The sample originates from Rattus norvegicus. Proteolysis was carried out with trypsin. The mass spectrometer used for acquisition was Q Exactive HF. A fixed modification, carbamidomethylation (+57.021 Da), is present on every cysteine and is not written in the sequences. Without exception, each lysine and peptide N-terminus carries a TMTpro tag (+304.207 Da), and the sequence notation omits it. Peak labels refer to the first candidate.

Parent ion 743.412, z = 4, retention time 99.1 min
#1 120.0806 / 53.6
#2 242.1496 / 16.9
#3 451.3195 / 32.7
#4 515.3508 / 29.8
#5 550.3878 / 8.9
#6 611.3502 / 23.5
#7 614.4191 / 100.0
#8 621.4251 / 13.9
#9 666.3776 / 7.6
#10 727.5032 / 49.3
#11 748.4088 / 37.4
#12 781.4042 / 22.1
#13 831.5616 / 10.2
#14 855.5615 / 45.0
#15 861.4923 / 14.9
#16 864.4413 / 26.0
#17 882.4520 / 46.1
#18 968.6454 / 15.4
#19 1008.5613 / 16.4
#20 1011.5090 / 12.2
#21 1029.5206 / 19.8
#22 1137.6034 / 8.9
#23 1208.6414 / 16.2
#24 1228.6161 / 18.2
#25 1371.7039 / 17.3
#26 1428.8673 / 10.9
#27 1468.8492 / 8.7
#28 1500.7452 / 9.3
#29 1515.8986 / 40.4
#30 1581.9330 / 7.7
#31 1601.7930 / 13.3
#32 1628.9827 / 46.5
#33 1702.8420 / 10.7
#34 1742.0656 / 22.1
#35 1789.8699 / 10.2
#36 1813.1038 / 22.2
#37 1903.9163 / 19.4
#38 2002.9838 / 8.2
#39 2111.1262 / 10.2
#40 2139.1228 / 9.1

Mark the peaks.
451.3195 = y1 +K, 611.3502 = y2 +C, 748.4088 = y3 +H, 861.4923 = y4 +L, 1008.5613 = y5 +F, 1137.6034 = y6 +E, 1208.6414 = y7 +A, 1371.7039 = y8 +Y, 1500.7452 = y9 +E, 1601.7930 = y10 +T, 1702.8420 = y11 +T, 1789.8699 = y12 +S, 1903.9163 = y13 +N, 2002.9838 = y14 +V, 515.3508 = b2 +PL, 614.4191 = b3 +V, 727.5032 = b4 +L, 855.5615 = b5 +Q, 968.6454 = b6 +L, 242.1496 = int. LQ, 120.0806 = Imm-F

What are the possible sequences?
#1 PLVLQLVNSTTEYAEFLHCK	confident

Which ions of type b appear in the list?
b2, b3, b4, b5 and b6.

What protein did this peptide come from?
Dynamin-1 (Dnm1, P21575), residues 68 to 87.